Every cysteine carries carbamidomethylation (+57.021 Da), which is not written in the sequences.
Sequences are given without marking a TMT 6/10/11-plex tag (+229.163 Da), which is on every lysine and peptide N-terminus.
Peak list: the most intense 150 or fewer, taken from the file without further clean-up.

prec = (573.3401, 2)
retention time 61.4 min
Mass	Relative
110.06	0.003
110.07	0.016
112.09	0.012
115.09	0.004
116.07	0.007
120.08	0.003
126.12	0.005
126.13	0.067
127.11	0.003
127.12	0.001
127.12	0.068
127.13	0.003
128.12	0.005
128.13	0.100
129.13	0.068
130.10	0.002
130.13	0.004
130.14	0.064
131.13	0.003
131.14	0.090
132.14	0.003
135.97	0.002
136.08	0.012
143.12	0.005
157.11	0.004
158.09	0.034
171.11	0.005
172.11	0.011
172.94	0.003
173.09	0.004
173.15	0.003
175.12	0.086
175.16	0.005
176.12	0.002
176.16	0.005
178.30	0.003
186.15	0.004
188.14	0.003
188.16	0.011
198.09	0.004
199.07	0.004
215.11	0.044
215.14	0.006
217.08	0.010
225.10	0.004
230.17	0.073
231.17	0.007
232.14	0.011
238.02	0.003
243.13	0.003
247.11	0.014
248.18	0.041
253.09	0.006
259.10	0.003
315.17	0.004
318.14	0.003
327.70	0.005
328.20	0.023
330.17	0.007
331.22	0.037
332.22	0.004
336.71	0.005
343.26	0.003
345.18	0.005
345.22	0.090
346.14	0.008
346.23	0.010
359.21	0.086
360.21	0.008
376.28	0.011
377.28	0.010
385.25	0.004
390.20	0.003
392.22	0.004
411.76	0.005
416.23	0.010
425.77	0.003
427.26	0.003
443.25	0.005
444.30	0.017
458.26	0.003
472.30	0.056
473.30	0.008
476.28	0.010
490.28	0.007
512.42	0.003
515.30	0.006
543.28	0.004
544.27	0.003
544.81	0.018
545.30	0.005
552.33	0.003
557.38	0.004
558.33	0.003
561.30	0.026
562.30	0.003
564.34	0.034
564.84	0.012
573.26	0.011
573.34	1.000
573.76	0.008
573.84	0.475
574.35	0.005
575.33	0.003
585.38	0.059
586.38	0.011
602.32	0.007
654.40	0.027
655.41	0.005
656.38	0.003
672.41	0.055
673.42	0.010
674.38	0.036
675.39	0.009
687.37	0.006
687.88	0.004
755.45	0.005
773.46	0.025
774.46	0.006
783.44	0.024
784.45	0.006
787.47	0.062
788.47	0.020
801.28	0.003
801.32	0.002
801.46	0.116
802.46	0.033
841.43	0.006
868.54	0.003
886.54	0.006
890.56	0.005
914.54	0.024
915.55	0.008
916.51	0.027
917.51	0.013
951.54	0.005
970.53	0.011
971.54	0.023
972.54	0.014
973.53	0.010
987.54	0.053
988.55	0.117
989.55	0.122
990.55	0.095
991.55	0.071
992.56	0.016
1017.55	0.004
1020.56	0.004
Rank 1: EILSELGR
Assignment confidence: 0.99
Other candidates: none close
Mods: only the fixed ones
Molecular formula: C47[13C]4H89N12[15N]O16
Monoisotopic mass: 1144.6655 Da
Mass error: +0.1 ppm
Cleavages seen: 7 of 7
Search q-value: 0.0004
Source protein: Stalled ribosome sensor GCN1 (Gcn1, E9PVA8)
Species: Mus musculus
Precursor neutral mass: 1144.666 Da
Order not shown by the fragments: none
Fragment matches: 112.09 immonium R-17, 126.12 reporter, 126.13 reporter, 127.12 reporter, 127.13 reporter, 128.12 reporter, 128.13 reporter, 129.13 reporter, 130.13 reporter, 130.14 reporter, 131.14 reporter, 132.14 reporter iso1, 143.12 int(LG-28), 157.11 y1-18, 158.09 y1-17, 171.11 int(LG), 175.12 y1, 176.12 y1 iso1, 199.07 int(SE-18), 215.11 y2-17, 215.14 int(EL-28), 217.08 int(SE), 230.17 tag ion, 231.17 tag ion iso1, 232.14 y2, 243.13 int(EL), 328.20 y3-17, 330.17 int(LSE), 331.22 a1, 332.22 a1 iso1, 345.22 y3, 346.23 y3 iso1, 359.21 b1, 360.21 b1 iso1, 443.25 int(ILSE), 444.30 a2, 472.30 b2, 473.30 b2 iso1, 544.27 y5-17, 557.38 a3, 561.30 y5, 562.30 y5 iso1, 564.34 parent-18(2+), 564.84 parent-18(2+) iso1, 573.34 parent(2+), 573.84 parent(2+) iso1, 585.38 b3, 586.38 b3 iso1, 654.40 b4-18, 655.41 b4-18 iso1, 672.41 b4, 673.42 b4 iso1, 674.38 y6, 675.39 y6 iso1, 773.46 a5, 774.46 a5 iso1, 783.44 b5-18, 784.45 b5-18 iso1, 787.47 y7, 788.47 y7 iso1, 801.46 b5, 802.46 b5 iso1, 886.54 a6, 914.54 b6

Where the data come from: The study covers Homo sapiens and Mus musculus. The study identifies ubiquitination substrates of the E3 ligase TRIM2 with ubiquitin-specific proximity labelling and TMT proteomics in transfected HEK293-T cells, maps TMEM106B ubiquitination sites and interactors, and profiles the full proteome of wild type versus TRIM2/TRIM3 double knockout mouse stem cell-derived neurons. Sample details: method: TMT isobaric labelling, high pH reversed-phase fractionation, nanoLC-MS/MS DDA; fraction: fraction 11. Enzyme used for proteolysis: trypsin. MS2 fragmentation method: HCD.